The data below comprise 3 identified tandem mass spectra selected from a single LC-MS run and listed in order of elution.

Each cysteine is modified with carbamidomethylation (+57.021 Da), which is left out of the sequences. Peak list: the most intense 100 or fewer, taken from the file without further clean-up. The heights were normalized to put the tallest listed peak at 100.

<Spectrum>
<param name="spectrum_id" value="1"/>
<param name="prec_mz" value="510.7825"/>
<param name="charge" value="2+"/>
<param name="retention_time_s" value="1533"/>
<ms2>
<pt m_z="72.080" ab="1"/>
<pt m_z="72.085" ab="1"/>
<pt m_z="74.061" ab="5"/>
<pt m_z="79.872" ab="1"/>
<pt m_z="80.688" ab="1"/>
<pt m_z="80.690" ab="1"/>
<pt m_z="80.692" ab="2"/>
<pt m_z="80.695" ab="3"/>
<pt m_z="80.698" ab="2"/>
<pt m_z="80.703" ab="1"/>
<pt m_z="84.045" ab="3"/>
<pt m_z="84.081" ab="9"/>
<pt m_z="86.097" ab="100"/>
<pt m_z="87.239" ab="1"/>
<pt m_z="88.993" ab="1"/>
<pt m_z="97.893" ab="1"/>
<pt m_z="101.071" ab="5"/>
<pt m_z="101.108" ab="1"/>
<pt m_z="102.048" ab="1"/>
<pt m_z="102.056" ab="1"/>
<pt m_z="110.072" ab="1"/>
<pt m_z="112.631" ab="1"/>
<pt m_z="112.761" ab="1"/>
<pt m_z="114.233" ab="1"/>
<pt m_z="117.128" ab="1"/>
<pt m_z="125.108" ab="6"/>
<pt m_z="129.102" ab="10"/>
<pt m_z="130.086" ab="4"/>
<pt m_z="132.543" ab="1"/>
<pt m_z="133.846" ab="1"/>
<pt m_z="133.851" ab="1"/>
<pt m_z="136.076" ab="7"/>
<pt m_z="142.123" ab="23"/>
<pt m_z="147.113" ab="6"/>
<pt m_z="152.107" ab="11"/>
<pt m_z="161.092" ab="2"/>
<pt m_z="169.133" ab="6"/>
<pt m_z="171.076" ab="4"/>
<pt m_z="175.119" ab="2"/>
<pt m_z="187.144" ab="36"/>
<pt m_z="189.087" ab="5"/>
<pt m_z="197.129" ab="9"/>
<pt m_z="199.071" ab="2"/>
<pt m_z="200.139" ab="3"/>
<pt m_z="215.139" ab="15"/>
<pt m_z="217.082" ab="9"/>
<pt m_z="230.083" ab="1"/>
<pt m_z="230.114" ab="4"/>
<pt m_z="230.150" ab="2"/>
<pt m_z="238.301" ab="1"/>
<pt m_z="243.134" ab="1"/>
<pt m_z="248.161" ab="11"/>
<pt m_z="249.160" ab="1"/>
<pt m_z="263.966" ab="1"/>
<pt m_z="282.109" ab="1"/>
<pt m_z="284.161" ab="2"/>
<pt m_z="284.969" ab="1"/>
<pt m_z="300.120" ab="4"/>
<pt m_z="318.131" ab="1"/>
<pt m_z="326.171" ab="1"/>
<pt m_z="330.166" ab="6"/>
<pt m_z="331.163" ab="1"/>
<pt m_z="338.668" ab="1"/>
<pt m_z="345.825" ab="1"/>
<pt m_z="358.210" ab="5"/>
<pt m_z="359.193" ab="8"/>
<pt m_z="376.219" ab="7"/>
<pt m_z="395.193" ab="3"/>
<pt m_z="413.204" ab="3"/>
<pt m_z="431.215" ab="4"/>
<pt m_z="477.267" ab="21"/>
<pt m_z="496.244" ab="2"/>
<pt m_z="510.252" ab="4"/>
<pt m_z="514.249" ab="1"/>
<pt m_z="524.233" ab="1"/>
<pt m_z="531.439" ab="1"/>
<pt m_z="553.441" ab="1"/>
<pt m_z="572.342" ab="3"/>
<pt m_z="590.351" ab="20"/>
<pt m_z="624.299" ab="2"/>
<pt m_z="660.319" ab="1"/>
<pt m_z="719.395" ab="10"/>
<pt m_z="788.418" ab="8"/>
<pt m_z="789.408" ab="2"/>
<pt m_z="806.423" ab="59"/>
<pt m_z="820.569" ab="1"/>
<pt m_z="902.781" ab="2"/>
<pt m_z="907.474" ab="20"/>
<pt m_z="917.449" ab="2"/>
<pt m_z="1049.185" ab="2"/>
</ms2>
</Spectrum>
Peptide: LTSELTQTK
How sure: 0.99
Lower-ranked matches: nothing close
Share of listed intensity explained: 79%; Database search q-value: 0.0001; Order not shown by the fragments: none
Fragment assignments:
m/z 86.097: imm(L/I)
m/z 806.423: y7
m/z 187.144: a2
m/z 477.267: y4
m/z 907.474: y8
m/z 590.351: y5
m/z 215.139: b2
m/z 248.161: y2
m/z 129.102: y1-H2O
m/z 719.395: y6
m/z 84.081: imm(K-NH3)
m/z 197.129: b2-H2O
m/z 217.082: int SE
m/z 359.193: y3-NH3
m/z 788.418: y7-H2O
m/z 376.219: y3
m/z 147.113: y1
m/z 330.166: int SEL
m/z 189.087: int TS
m/z 74.061: imm(T)
m/z 358.210: y3-H2O
m/z 101.071: imm(Q)
m/z 130.086: y1-NH3
m/z 300.120: int TSE-H2O
m/z 431.215: b4
m/z 171.076: int TS-H2O
m/z 230.114: int TQ
m/z 84.045: imm(E-H2O)
m/z 413.204: b4-H2O
m/z 572.342: y5-H2O
m/z 161.092: int TS-CO
m/z 284.161: b3-H2O
m/z 230.150: y2-H2O
m/z 199.071: int SE-H2O
m/z 102.056: imm(E)
m/z 318.131: int TSE
m/z 331.163: int TQT
m/z 243.134: int EL
m/z 101.108: imm(K)

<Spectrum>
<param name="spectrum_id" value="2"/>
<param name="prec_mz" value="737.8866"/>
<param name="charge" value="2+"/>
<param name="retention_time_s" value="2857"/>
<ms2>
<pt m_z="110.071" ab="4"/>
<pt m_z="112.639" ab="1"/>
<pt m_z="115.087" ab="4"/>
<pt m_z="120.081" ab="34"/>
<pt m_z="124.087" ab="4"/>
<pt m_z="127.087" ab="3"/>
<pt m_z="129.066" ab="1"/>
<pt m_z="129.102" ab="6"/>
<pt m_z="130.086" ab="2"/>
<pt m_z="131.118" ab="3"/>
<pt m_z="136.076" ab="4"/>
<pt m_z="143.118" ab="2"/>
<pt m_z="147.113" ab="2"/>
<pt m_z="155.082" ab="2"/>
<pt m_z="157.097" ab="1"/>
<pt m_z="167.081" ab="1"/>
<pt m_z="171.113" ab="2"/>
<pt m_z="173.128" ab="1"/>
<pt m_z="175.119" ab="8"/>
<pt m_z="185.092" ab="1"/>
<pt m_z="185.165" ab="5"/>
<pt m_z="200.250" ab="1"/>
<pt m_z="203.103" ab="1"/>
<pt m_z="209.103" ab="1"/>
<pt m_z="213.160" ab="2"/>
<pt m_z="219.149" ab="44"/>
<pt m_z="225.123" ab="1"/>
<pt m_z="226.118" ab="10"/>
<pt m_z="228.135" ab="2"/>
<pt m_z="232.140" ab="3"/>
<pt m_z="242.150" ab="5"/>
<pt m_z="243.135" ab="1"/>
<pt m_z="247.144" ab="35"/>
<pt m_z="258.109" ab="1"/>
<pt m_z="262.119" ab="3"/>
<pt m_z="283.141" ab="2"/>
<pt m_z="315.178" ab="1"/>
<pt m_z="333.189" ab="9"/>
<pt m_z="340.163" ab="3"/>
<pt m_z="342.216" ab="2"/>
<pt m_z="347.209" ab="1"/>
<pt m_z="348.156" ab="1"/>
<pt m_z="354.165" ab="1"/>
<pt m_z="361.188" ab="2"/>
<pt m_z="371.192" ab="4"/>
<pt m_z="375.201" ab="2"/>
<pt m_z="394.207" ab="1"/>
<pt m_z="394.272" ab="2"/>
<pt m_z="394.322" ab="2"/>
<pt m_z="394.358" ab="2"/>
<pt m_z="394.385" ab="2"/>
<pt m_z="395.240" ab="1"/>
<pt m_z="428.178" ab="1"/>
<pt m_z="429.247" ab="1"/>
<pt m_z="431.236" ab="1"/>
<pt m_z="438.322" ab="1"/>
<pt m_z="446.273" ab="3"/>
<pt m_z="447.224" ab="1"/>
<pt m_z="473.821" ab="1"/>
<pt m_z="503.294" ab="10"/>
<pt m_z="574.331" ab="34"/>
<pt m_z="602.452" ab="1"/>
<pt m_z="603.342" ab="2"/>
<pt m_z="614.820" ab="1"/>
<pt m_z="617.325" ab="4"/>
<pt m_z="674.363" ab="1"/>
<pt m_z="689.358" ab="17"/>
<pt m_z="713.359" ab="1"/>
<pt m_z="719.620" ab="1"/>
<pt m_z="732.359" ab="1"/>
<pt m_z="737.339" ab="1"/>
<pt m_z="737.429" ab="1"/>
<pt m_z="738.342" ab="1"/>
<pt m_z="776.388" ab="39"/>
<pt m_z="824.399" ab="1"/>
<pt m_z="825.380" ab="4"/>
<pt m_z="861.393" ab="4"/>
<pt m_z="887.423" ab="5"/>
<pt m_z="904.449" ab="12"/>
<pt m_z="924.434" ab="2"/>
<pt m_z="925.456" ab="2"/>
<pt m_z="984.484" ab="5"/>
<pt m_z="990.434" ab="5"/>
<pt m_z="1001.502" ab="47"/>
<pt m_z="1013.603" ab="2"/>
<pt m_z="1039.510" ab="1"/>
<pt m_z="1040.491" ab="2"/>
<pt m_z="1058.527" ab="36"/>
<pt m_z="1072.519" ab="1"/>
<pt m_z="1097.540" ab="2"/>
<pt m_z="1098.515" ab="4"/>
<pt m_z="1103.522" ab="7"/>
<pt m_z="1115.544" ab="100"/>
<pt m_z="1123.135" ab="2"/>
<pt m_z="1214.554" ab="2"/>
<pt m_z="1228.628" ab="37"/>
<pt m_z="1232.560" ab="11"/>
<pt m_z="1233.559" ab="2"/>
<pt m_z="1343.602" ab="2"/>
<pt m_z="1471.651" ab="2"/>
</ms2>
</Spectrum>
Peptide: FVIGGPQSDAGLTGR
How sure: 0.99
Lower-ranked matches: nothing close
Share of listed intensity explained: 80%; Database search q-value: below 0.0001; Order not shown by the fragments: F1-V2
Fragment assignments:
m/z 1115.544: y12
m/z 1001.502: y10
m/z 219.149: a2
m/z 776.388: y8
m/z 1228.628: y13
m/z 1058.527: y11
m/z 247.144: b2
m/z 574.331: y6
m/z 120.081: imm(F)
m/z 689.358: y7
m/z 904.449: y9
m/z 226.118: int PQ
m/z 503.294: y5
m/z 333.189: y3
m/z 175.119: y1
m/z 984.484: y10-NH3
m/z 185.165: int VI-CO
m/z 887.423: y9-NH3
m/z 242.150: int AGL
m/z 1098.515: y12-NH3
m/z 340.163: int GGPQ
m/z 446.273: y4
m/z 232.140: y2
m/z 127.087: int GP-CO
m/z 213.160: int VI
m/z 143.118: int IG-CO
m/z 1097.540: y12-H2O
m/z 342.216: b3-H2O
m/z 171.113: int IG
m/z 228.135: int IGG
m/z 283.141: int GPQ
m/z 155.082: int GP
m/z 428.178: int PQSD
m/z 315.178: y3-H2O
m/z 129.066: int AG
m/z 429.247: y4-NH3
m/z 614.820: y13^2+

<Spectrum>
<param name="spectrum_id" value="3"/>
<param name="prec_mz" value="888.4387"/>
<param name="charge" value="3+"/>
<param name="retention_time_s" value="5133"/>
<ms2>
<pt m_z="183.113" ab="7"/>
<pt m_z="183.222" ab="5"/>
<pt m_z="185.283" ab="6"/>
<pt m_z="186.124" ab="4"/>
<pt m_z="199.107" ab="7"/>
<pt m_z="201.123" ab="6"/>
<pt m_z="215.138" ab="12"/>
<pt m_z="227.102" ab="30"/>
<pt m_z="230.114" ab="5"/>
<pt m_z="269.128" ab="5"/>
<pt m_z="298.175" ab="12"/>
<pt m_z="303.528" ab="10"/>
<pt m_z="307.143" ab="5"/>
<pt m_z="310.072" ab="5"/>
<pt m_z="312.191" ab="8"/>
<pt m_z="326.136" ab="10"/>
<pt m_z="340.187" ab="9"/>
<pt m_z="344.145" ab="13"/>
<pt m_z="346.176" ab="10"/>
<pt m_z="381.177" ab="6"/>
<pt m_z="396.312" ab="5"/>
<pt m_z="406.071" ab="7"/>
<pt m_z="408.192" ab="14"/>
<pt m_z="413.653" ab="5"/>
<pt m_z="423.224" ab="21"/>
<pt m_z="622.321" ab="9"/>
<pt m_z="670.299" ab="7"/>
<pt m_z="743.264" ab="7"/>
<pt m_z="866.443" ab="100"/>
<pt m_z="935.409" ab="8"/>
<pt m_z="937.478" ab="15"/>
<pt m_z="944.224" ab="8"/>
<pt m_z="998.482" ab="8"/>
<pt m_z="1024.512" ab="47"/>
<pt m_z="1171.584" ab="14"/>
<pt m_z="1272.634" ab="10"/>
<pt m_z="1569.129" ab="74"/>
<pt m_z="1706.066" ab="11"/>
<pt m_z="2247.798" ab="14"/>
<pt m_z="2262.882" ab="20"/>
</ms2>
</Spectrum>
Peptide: EVDMYTITVPELTFSAPFTLTCK
How sure: 0.90
Lower-ranked matches: nothing close
Share of listed intensity explained: 57%; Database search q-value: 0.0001; Order not shown by the fragments: E1-D3, M4-L12, P17-F18, T19-L20, C22-K23
Fragment assignments:
m/z 866.443: y7
m/z 1024.512: y9
m/z 227.102: int PE
m/z 937.478: y8
m/z 408.192: y3
m/z 1171.584: y10
m/z 344.145: b3
m/z 298.175: int TVP
m/z 215.138: int TI
m/z 326.136: b3-H2O
m/z 346.176: int PFT
m/z 1272.634: y11
m/z 340.187: int PEL
m/z 622.321: y5
m/z 935.409: b8-H2O
m/z 199.107: int PE-CO
m/z 201.123: a2
m/z 307.143: y2

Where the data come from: Sample species: Schistosoma mansoni. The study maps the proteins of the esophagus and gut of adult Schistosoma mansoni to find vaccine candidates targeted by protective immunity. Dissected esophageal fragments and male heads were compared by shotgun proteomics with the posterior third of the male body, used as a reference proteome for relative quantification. Adult worms perfused from mice at 45 days, fixed in RNAlater, microdissected; sonicated, RapiGest denaturation, reduction/alkylation, trypsin digestion; nano-LC-MS/MS DDA on Q Exactive HF, Orbitrap Fusion (CID/HCD) or Q Exactive (geLC). Conditions of this sample: material: esophageal fragment; time: adult, 45 days after mouse infection. The digest was prepared with trypsin.